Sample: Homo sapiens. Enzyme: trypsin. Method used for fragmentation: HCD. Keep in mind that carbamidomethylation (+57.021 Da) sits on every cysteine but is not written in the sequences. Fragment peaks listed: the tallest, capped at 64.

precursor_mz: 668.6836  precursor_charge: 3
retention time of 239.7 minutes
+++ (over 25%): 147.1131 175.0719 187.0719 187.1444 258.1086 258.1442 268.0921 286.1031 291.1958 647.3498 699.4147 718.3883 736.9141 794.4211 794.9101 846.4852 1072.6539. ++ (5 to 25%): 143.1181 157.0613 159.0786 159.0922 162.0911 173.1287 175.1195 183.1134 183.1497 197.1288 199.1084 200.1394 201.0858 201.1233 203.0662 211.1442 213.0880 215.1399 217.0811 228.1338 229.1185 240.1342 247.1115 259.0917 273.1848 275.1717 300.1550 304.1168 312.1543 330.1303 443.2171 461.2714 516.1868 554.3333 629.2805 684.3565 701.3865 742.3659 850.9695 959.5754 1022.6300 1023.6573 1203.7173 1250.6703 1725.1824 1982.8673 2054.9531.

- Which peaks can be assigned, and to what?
    147.1131 y1
  275.1717 y2
  461.2714 y4
  647.3498 y5
  718.3883 y6
  846.4852 y7
  959.5754 y8
  1072.6539 y9
  701.3865 y12++
  736.9141 y13++
  794.4211 y14++
  850.9695 y15++
  203.0662 b2
  304.1168 b3
  258.1442 y2-NH3
  286.1031 b3-H2O
  175.0719 a2
  159.0786 int DA-CO
  187.0719 int DA
  187.1444 int TL-CO
  197.1288 int TL-H2O
  200.1394 int KA
  201.0858 int AE
  201.1233 int LD-CO
  215.1399 int TL
  228.1338 int VQ
  229.1185 int LD
  258.1086 int DAA
  259.0917 int EE
  300.1550 int LDA
  330.1303 int AEE
  443.2171 int AEEI
  159.0922 immonium W

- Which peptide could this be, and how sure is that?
  1) DSTLDAAEEIIKAWSVQK (99%)

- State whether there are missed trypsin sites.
  Number missed: 1, directly after K12.

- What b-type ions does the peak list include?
  b2 and b3.